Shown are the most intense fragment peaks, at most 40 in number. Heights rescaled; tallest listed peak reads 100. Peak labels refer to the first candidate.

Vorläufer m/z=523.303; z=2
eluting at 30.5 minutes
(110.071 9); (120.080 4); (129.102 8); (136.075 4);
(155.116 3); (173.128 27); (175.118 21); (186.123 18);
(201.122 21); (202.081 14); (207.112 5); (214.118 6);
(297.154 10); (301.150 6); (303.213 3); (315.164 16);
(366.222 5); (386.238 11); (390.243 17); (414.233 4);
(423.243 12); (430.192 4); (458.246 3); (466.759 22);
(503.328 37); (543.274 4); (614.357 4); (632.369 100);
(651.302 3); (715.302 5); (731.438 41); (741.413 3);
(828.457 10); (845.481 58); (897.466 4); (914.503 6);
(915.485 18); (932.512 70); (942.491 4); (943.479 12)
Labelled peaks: 175.12 y1 +R; 303.21 y2 +K; 390.24 y3 +S; 503.33 y4 +L; 632.37 y5 +E; 731.44 y6 +V; 366.22 y6++; 845.48 y7 +N; 423.24 y7++; 932.51 y8 +S; 466.76 y8++; 201.12 b2 +IS; 315.16 b3 +N; 414.23 b4 +V; 543.27 b5 +E; 614.36 y5-H2O; 828.46 y7-NH3; 914.50 y8-H2O; 915.49 y8-NH3; 458.25 y8-NH3++; 297.15 b3-H2O; 173.13 a2; 386.24 a4; 186.12 int NV-CO; 202.08 int SN; 214.12 int NV; 301.15 int SNV; 430.19 int SNVE
Shortlist:
- ISNVELSKR | high, 99%
Molecular formula: C44H80N14O15
Species: Vibrio cholerae
Measured neutral mass: 1044.591 Da

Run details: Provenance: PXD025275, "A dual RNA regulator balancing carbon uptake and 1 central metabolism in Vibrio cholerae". The specimen is from Vibrio cholerae O1 biovar El Tor str. N16961. The proteins were cleaved with trypsin. Peptides were fragmented with HCD and the spectra were recorded on Q Exactive Plus.